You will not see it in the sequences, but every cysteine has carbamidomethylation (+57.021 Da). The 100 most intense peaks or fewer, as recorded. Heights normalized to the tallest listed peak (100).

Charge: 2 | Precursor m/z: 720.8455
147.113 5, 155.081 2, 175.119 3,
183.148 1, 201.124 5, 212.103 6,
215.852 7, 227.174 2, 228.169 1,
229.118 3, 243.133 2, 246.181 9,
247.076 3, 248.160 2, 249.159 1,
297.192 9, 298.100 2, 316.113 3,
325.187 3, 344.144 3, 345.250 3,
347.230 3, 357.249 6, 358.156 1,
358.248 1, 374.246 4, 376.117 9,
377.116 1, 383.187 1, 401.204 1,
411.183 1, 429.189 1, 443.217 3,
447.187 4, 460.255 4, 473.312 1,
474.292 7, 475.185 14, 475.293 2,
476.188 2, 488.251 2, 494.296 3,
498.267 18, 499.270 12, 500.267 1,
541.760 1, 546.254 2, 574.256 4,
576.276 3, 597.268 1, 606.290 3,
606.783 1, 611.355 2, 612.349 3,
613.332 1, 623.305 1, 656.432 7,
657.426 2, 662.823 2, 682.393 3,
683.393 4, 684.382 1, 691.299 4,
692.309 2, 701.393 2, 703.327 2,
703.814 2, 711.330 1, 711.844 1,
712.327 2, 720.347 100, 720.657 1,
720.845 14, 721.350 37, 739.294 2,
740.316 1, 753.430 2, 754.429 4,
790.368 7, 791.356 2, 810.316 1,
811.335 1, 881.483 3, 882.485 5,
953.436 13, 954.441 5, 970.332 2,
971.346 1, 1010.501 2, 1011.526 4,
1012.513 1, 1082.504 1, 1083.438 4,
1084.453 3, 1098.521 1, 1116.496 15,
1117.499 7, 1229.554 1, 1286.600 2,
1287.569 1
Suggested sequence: GPGLYYVDENGTR
Probability: 90%
Intensity explained: 22%
Bonds covered: 8 of 12
Measured neutral mass: 1439.676 Da
Fragment assignments: 175.12 is y_1, 576.28 is y_5, 691.30 is y_6, 790.37 is y_7, 953.44 is y_8, 1116.50 is y_9, 1286.60 is y_11, 155.08 is b_2, 212.10 is b_3, 325.19 is b_4, 488.25 is b_5, 606.29 is y_10-H2O^2, 606.78 is y_10-NH3^2, 297.19 is a_4, 460.26 is a_5, 712.33 is parent-NH3^2, 720.85 is parent^2, 344.14 is VDE internal, 954.44 is y_8+i, 1117.50 is y_9+i

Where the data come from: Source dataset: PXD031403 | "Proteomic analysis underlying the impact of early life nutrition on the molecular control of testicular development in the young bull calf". This one is from Bos taurus. Sample conditions: material: testes parenchyma. Proteins were cut into peptides with trypsin. The instrument in this experiment was Q Exactive; ions were fragmented by HCD.